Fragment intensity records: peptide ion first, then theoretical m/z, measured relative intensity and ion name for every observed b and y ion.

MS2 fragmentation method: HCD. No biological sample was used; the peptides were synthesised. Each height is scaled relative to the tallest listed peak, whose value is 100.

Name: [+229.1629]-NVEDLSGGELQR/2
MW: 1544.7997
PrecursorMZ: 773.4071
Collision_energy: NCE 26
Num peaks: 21
175.119 29 y1
303.178 4 y2
344.213 27 b1
416.262 27 y3
443.282 22 b2
572.324 22 b3
602.326 3 y5
659.347 9 y6
687.351 100 b4
746.379 15 y7
800.435 20 b5
859.463 97 y8
887.467 15 b6
944.489 6 b7
974.490 21 y9
1001.510 7 b8
1103.533 28 y10
1130.553 39 b9
1202.601 21 y11
1243.637 14 b10
1371.695 17 b11

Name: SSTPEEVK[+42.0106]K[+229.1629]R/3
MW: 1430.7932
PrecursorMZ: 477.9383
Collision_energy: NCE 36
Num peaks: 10
175.071 4 b2
175.119 33 y1
351.745 3 y3++
401.279 10 y4++
450.719 2 b8++
465.800 26 y5++
530.322 40 y6++
578.848 100 y7++
629.372 14 y8++
672.888 2 y9++

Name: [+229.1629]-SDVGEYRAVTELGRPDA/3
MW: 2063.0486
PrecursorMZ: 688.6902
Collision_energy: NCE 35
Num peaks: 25
205.082 3 y2
302.135 32 y3
317.202 5 b1
432.229 43 b2
515.257 6 y5
518.767 16 b7++
531.298 10 b3
554.285 3 b8++
588.319 49 b4
603.819 6 b9++
628.341 14 y6
654.343 5 b10++
674.354 100 y12++
717.362 71 b5
718.865 33 b11++
757.384 6 y7
767.386 4 y14++
775.407 11 b12++
803.917 20 b13++
816.921 38 y15++
858.432 24 y8
874.434 10 y16++
880.425 5 b6
957.500 11 y9
1028.537 16 y10

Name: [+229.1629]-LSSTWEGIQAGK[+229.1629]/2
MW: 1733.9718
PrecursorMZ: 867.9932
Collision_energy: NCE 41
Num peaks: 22
343.254 100 b1
376.276 44 y1
430.286 72 b2
433.297 81 y2
504.334 73 y3
517.318 65 b3
618.366 82 b4
632.393 53 y4
745.477 13 y5
802.498 46 y6
804.445 32 b5
931.541 20 y7
933.488 51 b6
990.509 77 b7
1103.593 20 b8
1117.620 10 y8
1218.668 3 y9
1231.652 13 b9
1302.689 2 b10
1305.700 3 y10
1359.711 2 b11
1392.732 4 y11

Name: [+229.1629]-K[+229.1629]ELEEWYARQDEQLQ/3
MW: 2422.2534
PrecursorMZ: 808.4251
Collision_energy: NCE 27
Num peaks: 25
147.076 100 y1
260.160 62 y2
294.218 6 b1++
358.739 21 b2++
388.219 6 y3
415.281 15 b3++
479.802 33 b4++
517.262 2 y4
544.324 46 b5++
587.428 2 b1
637.363 31 b6++
718.895 27 b7++
754.414 17 b8++
832.464 10 b9++
896.493 2 b10++
916.448 4 y7
954.007 13 b11++
958.597 2 b4
987.485 8 y8
1018.528 21 b12++
1082.557 65 b13++
1087.640 2 b5
1139.099 54 b14++
1150.549 8 y9
1336.628 4 y10

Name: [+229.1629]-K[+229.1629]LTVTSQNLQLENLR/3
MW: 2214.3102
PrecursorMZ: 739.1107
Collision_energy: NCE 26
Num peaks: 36
175.119 22 y1
288.203 8 y2
294.218 11 b1++
350.760 19 b2++
386.719 2 y6++
401.284 48 b3++
402.246 31 y3
443.261 3 y7++
450.818 80 b4++
500.283 3 y8++
501.342 67 b5++
531.289 22 y4
544.858 40 b6++
564.312 3 y9++
587.428 4 b1
607.828 4 y10++
608.887 67 b7++
644.373 33 y5
658.352 4 y11++
665.908 100 b8++
722.450 74 b9++
772.431 46 y6
786.480 49 b10++
801.560 3 b3
843.022 15 b11++
885.515 18 y7
900.628 5 b4
907.543 20 b12++
964.565 7 b13++
999.558 19 y8
1001.676 3 b5
1021.107 6 b14++
1088.708 3 b6
1127.617 7 y9
1216.767 2 b7
1315.696 8 y11

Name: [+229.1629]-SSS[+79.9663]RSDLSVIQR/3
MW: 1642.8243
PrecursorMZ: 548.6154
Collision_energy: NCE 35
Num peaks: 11
175.119 99 y1
303.178 12 y2
317.202 7 b1
404.234 3 b2
416.262 23 y3
515.330 31 y4
537.307 19 y9++
602.362 64 y5
715.446 100 y6
830.473 9 y7
917.505 17 y8

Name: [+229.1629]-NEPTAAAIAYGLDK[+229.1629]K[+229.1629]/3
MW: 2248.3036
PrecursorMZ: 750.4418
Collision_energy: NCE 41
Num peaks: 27
344.213 69 b1
367.270 69 y2++
376.276 70 y1
424.784 4 y3++
473.256 100 b2
481.326 6 y4++
509.837 12 y5++
570.308 8 b3
591.368 13 y6++
626.887 15 y7++
671.356 21 b4
683.429 6 y8++
718.948 4 y9++
733.534 41 y2
742.393 42 b5
754.466 5 y10++
813.430 38 b6
840.508 4 y12++
848.561 12 y3
884.468 58 b7
889.035 9 y13++
961.645 5 y4
997.552 12 b8
1018.666 21 y5
1068.589 9 b9
1181.729 15 y6
1252.767 17 y7

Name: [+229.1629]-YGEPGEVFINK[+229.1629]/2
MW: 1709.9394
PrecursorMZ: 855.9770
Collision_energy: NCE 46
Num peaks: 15
376.276 41 y1
393.234 74 b1
450.255 74 b2
490.319 43 y2
579.298 100 b3
603.403 16 y3
676.350 7 b4
733.372 21 b5
750.471 13 y4
849.540 3 y5
862.414 59 b6
961.483 15 b7
978.582 1 y6
1108.551 4 b8
1132.656 2 y8

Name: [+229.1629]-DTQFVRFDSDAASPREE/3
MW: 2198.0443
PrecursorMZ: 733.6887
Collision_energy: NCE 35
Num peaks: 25
148.060 7 y1
345.197 24 b1
446.245 9 b2
488.774 20 b6++
530.257 20 y4
574.303 38 b3
617.289 13 y5
619.822 67 b8++
663.338 4 b9++
688.326 11 y6
720.852 98 b10++
721.372 100 b4
739.847 2 y13++
756.370 24 b11++
759.363 76 y7
791.889 20 b12++
813.381 7 y14++
820.440 13 b5
835.405 24 b13++
874.390 7 y8
877.411 2 y15++
927.935 20 y16++
961.422 31 y9
1076.449 9 y10
1223.517 7 y11